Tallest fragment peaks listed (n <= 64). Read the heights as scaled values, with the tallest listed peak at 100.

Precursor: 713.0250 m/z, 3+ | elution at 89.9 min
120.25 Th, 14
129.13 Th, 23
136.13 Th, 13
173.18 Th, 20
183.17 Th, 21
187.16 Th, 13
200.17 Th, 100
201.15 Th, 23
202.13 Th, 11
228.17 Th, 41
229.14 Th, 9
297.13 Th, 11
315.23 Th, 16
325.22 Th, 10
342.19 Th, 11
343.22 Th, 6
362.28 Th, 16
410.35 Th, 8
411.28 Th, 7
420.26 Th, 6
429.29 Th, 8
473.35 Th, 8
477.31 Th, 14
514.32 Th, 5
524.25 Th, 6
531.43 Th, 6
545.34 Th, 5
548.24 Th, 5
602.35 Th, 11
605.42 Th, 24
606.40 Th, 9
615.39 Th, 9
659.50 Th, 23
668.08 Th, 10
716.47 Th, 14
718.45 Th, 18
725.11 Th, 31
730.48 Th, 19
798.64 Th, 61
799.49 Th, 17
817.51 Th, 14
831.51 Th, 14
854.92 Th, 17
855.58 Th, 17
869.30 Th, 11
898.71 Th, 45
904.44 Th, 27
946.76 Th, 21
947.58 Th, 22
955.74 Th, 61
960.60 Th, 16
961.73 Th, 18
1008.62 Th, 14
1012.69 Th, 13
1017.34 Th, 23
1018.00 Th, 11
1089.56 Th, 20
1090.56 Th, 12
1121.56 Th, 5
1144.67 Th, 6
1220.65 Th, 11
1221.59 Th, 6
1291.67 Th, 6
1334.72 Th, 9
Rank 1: NLNSLFNNMEELIKDGSAK (prob. 99%)
Precursor error: +0.5 ppm | Cleavages seen: 13 of 18 | Measured neutral mass: 2136.053 Da
Peak identities:
ion	m/z
y4	362.28
y5	477.31
y6	605.42
y7	718.45
y8	831.51
y10	1089.56
y10^2+	545.34
y11	1220.65
y12	1334.72
y12^2+	668.08
y13^2+	725.11
y14^2+	798.64
y15^2+	854.92
y16^2+	898.71
y17^2+	955.74
b2	228.17
b3	342.19
b4	429.29
y1-H2O	129.13
b3-NH3	325.22
b5-H2O	524.25
a5	514.32
a2 or y2-H2O	200.17
y9 or b17^2+	960.60
Imm-F	120.25
y6 isotope	606.40
y10 isotope	1090.56
y11 isotope	1221.59

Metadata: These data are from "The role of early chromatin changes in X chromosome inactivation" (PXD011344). The biological material was derived from Mus musculus. The sample: strain: TX1072 female embryonic stem cell line or derived clone; material: embryonic stem cell nuclear extract; extract: anti-FLAG immunoprecipitation, on-bead digest. Proteolysis was carried out with trypsin. These are HCD spectra acquired on Orbitrap Fusion. Fragments were measured at unit resolution, so match them within 0.5 m/z.